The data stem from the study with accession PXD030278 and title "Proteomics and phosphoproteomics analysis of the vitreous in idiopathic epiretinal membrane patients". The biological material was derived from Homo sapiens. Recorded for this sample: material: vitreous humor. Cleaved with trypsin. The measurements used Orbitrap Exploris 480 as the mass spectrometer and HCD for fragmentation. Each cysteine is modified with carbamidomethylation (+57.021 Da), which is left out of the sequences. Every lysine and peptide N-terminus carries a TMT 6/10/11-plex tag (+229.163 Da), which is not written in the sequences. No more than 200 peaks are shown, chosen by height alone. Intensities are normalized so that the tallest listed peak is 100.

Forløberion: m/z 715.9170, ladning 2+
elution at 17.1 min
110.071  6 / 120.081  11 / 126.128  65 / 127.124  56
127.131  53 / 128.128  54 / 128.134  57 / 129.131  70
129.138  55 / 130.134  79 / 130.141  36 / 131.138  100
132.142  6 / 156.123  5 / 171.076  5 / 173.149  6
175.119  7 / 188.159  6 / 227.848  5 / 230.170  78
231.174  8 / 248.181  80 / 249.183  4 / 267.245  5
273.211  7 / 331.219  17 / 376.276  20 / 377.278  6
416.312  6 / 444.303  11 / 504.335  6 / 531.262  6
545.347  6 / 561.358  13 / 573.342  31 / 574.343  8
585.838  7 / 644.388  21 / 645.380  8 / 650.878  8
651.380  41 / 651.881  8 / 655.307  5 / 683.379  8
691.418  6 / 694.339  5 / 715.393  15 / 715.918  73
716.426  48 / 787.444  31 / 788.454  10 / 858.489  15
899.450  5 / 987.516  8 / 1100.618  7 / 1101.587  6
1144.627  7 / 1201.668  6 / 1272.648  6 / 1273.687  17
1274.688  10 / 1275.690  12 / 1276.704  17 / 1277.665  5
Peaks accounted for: 131.14 [reporter], 130.13 [reporter], 230.17 [tag ion], 715.92 [prec++], 129.13 [reporter], 126.13 [reporter], 128.13 [reporter], 127.12 [reporter], 129.14 [reporter], 128.13 [reporter], 127.13 [reporter], 716.43 [prec++ 13C], 130.14 [reporter], 573.34 [b3], 787.44 [y5], 644.39 [b4], 376.28 [y1], 331.22 [b1], 858.49 [y6], 561.36 [y3], 444.30 [b2], 788.45 [y5 13C], 231.17 [tag ion 13C], 987.52 [y7], 574.34 [b3 13C], 1100.62 [y8], 132.14 [reporter 13C], 416.31 [a2], 504.34 [y2], 377.28 [y1 13C], 545.35 [a3]
Best match: TIEAPEGQK - 0.99
PTMs: only the fixed ones
Calculated monoisotopic mass: 1429.8182 Da
Mass error: +0.8 ppm
Backbone bonds with an ion: 7 of 8
From protein: Seizure 6-like protein (SEZ6L, Q9BYH1)
Position in protein: 482-490
Organism: Homo sapiens
Observed mass: 1429.819 Da
Cleavage: one end was not made by the enzyme
Residues the ladder does not order: P5-E6